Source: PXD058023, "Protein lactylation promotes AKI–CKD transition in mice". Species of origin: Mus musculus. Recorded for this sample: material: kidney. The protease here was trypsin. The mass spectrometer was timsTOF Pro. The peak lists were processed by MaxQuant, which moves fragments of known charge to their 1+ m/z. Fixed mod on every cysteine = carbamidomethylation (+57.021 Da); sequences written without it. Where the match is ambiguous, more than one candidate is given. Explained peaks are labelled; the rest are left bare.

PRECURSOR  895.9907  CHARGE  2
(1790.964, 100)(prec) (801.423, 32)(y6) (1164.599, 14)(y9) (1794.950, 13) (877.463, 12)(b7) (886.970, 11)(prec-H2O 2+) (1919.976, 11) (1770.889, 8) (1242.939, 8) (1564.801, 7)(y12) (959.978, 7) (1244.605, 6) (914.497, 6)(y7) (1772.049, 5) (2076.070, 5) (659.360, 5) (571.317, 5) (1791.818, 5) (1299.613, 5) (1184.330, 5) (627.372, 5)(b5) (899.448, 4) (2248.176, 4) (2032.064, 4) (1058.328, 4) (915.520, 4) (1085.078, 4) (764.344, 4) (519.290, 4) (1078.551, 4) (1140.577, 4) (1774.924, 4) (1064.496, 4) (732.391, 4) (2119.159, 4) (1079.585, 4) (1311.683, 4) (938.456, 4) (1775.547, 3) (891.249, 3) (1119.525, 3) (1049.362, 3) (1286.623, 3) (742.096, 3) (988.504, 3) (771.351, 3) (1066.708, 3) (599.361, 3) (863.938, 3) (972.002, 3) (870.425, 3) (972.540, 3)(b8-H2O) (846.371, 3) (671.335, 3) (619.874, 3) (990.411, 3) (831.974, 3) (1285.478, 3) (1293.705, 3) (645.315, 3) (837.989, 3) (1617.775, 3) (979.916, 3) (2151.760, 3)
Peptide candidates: {"LLEGK[hydroxyisobutyryl]SYLPWLTER": "40%"}